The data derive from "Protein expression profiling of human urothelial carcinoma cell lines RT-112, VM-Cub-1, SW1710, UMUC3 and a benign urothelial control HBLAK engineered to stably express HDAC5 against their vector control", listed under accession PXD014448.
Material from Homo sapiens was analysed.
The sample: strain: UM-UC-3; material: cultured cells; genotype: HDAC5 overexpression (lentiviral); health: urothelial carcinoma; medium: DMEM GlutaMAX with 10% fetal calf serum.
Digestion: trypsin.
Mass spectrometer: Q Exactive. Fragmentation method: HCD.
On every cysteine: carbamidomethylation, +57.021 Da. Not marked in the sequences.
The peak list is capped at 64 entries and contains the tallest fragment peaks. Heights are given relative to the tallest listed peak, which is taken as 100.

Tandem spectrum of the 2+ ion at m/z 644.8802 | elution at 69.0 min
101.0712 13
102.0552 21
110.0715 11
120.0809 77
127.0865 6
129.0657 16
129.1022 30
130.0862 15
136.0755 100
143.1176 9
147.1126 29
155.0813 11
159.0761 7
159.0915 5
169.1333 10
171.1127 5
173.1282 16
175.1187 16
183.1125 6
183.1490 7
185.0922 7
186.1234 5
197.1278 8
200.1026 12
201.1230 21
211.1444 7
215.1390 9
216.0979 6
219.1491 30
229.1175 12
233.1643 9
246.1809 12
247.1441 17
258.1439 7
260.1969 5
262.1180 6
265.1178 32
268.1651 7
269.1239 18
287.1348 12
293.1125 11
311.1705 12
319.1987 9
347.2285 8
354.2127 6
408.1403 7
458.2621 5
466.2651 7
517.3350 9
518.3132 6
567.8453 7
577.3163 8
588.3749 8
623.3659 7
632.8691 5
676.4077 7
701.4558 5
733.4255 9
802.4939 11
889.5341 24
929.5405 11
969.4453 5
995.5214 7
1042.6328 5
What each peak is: 129.10: y1-H2O+, 147.11: y1+, 889.53: y9+, 269.12: b4-H2O+, 129.07: b2+, 130.09: y1-NH3+, 101.07: a2+, 200.10: b3+, 287.13: b4+, 517.34: y5+, 588.37: y6+, 347.23: y3+, 258.14: int. GLS, 216.10: int. GAS, 701.46: y7+, 260.20: y2+
Call: AGASISTLAGLSLK (prob. 99%)
Modifications: none | Chemical formula: C56H101N15O19 | Calculated monoisotopic mass: 1287.7398 Da | Explained intensity: 26% | Bonds covered: 10 of 13 | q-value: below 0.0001 | Protein match: Dynactin subunit 4 (DCTN4, Q9UJW0) | Location: 193-206